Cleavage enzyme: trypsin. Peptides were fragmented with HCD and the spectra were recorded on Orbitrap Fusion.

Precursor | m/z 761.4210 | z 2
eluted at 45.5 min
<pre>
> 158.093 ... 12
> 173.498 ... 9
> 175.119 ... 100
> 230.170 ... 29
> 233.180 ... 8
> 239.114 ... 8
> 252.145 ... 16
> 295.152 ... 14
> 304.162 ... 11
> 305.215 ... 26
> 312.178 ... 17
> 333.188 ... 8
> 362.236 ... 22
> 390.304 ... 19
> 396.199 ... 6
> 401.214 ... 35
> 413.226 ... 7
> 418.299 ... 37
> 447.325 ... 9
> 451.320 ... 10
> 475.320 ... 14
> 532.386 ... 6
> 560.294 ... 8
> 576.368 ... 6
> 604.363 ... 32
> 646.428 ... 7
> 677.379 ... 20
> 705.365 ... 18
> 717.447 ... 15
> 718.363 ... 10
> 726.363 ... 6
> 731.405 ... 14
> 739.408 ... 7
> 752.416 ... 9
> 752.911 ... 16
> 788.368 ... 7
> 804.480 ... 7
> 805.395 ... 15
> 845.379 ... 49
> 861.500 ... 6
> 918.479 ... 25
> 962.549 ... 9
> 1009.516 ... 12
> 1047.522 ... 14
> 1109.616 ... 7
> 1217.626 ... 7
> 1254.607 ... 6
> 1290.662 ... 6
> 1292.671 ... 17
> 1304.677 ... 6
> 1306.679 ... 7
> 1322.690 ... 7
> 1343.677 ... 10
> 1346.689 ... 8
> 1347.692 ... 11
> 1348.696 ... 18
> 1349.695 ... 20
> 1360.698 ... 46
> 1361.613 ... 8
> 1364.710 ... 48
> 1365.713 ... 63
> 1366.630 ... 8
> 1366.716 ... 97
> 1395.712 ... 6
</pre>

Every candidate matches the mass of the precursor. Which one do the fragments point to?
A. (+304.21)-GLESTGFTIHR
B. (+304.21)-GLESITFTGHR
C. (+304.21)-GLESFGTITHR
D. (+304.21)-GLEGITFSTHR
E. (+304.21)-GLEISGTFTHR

Answer: E ((+304.21)-GLEISGTFTHR). Matches among the b and y ions: 7 for A, 9 for B, 9 for C, 9 for D and 16 for E.

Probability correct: 99%
Identified fragments: 175.119 (y(1)); 604.363 (b(3)); 305.215 (cleaved tag); 918.479 (y(8)); 362.236 (b(1)); 312.178 (y(2)); 752.911 (parent-NH3++); 717.447 (b(4)); 805.395 (y(7)); 295.152 (y(2)-NH3); 475.320 (b(2)); 1047.522 (y(9)); 158.093 (y(1)-NH3); 718.363 (y(6)); 752.416 (parent-H2O++); 962.549 (b(7)); 447.325 (a(2)); 560.294 (y(4)); 788.368 (y(7)-NH3); 804.480 (b(5)); 413.226 (y(3)); 1109.616 (b(8)); 396.199 (y(3)-NH3); 576.368 (a(3)); 861.500 (b(6))